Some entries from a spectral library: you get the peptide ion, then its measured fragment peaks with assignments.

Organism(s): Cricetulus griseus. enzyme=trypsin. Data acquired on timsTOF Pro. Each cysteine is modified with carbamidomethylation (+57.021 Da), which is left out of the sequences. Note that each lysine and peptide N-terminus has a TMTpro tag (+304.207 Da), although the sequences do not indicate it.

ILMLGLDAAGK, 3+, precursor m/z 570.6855
<peaks>
[104.05,5%] imm M
[120.08,8%]
[143.12,27%]
[157.12,2%]
[159.08,11%]
[172.12,3%]
[175.10,2%]
[178.16,2%]
[195.66,2%]
[197.13,2%]
[217.14,2%]
[227.11,2%]
[229.15,3%]
[233.18,2%]
[253.24,77%]
[255.25,90%]
[259.26,90%]
[261.27,86%]
[265.28,94%]
[281.14,6%]
[305.21,8%] tag ion
[333.15,2%]
[337.26,4%]
[341.22,7%]
[345.28,4%]
[357.33,4%]
[365.26,4%]
[373.17,2%]
[390.30,13%] a1
[399.22,1%] LGLD internal
[404.29,3%]
[405.29,2%]
[417.30,3%]
[418.30,37%] b1
[427.31,1%]
[451.32,7%] y1
[457.24,2%]
[459.33,3%]
[476.30,3%]
[487.39,1%]
[492.31,1%]
[502.33,1%]
[503.39,7%] a2
[507.34,1%]
[508.34,46%] y2
[517.36,4%]
[531.38,79%] b2
[532.85,3%]
[579.38,32%] y3
[634.42,11%] a3
[636.43,1%]
[650.41,11%] y4
[661.42,2%]
[662.42,100%] b3
[666.39,2%]
[717.45,2%]
[747.52,7%] a4
[749.52,1%]
[765.44,5%] y5
[775.51,27%] b4
[778.52,1%]
[832.53,52%] b5
[935.55,2%] y7
[1060.64,2%] b7
</peaks>
Estimated probability: 99%

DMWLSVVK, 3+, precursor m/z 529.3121
<peaks>
[110.07,4%]
[114.09,2%]
[118.07,3%]
[120.08,11%]
[136.08,3%]
[159.09,75%] imm W
[168.08,2%]
[171.08,4%]
[173.15,2%]
[175.19,1%]
[177.17,1%]
[179.16,2%]
[183.10,1%]
[184.04,1%]
[186.09,1%]
[197.10,1%]
[225.11,1%]
[229.10,5%]
[233.18,6%]
[253.24,54%]
[255.15,62%]
[257.26,71%]
[259.26,88%]
[263.27,100%]
[267.29,85%]
[283.12,9%]
[287.16,5%]
[305.22,4%]
[333.18,2%]
[337.15,3%]
[339.11,5%]
[348.26,2%]
[373.16,4%]
[418.29,2%]
[420.24,24%] b1
[440.28,2%]
[451.32,12%] y1
[523.28,9%] a2
[525.28,1%]
[549.39,1%]
[550.39,16%] y2
[551.28,31%] b2
[564.40,2%]
[580.34,2%]
[597.27,2%]
[608.30,5%]
[620.30,1%]
[644.44,1%]
[649.45,2%] y3
[693.39,2%]
[695.41,1%]
[709.37,13%] a3
[720.34,2%]
[722.38,1%]
[736.35,1%]
[736.50,5%] y4
[737.36,20%] b3
[775.57,2%]
[850.44,3%] b4
[919.47,3%] b5-H2O
[921.47,2%]
[937.47,4%] b5
[1024.45,2%]
[1178.58,2%]
</peaks>
Estimated probability: 99%